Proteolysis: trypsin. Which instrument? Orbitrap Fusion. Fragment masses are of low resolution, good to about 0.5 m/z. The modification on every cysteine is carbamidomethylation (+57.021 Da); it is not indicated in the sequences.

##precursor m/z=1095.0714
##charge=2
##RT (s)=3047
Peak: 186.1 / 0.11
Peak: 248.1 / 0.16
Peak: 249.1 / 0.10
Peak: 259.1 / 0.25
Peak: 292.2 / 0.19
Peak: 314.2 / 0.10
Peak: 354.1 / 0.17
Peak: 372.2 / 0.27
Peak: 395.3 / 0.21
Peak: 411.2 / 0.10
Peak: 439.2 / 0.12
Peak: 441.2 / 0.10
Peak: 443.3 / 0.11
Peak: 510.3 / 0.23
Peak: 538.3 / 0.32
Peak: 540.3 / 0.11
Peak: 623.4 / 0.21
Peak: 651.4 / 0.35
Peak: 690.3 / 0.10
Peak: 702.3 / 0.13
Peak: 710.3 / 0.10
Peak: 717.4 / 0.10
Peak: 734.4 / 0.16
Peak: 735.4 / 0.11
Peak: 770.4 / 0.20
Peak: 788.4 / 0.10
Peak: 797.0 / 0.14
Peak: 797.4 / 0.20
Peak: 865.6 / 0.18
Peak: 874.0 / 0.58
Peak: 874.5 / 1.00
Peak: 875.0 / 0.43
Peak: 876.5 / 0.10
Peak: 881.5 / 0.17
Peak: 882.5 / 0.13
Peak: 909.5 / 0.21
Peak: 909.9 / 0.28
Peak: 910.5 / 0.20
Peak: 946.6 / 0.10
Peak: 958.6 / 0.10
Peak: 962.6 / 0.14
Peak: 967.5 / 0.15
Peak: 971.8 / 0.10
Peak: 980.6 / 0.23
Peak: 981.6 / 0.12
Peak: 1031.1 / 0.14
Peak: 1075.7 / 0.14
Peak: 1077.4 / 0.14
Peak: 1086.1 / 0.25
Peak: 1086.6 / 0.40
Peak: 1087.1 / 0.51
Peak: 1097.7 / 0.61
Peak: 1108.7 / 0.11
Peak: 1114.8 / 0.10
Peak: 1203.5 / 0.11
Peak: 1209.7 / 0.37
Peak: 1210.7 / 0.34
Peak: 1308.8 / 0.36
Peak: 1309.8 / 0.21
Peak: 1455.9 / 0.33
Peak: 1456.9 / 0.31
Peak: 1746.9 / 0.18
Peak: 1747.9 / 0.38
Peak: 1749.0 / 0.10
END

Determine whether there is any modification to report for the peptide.
Modifications to report: none.

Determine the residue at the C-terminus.
Residue: lysine (K).

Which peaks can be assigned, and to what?
248.1,y2
259.1,b2
354.1,b3-18
372.2,b3
395.3,y3
443.3,b4
510.3,y4
540.3,b5
623.4,y5
717.4,b7-17
734.4,b7
770.4,y6
797.0,y13^2
874.0,y15^2
881.5,b8
909.5,y16^2
962.6,b9-18 or b17-18^2
980.6,b9
981.6,b9 M+1
1075.7,b10-18
1086.1,p-18^2
1209.7,y10
1210.7,y10 M+1
1308.8,y11
1309.8,y11 M+1
1455.9,y12
1456.9,y12 M+1
1746.9,y15

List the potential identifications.
EELAPGHFVLPTQFLDFTK 0.99

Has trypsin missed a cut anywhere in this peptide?
No site was missed.